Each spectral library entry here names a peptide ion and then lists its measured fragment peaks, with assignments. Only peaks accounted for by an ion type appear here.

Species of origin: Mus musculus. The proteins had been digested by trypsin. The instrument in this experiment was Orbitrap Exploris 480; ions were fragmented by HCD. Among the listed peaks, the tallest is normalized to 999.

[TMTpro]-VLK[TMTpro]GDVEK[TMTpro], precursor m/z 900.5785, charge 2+
BEGIN PEAKS
305.215 504 tag ion,
376.289 266 a1,
404.285 793 b1,
451.322 618 y1,
517.370 387 b2,
561.365 204 b5^2,
580.365 280 y2,
605.362 89 K[TMTpro]GD internal,
679.434 620 y3,
698.941 155 y7^2,
794.461 151 y4,
851.484 605 y5,
891.572 124 precursor-H2O^2,
921.678 204 a3,
949.674 598 b3,
1006.693 174 b4,
1121.724 999 b5,
1192.797 94 a6,
1220.790 275 b6,
1283.788 341 y6,
1321.843 92 a7,
1349.836 446 b7,
1396.872 421 y7
END PEAKS
Posterior probability: 99%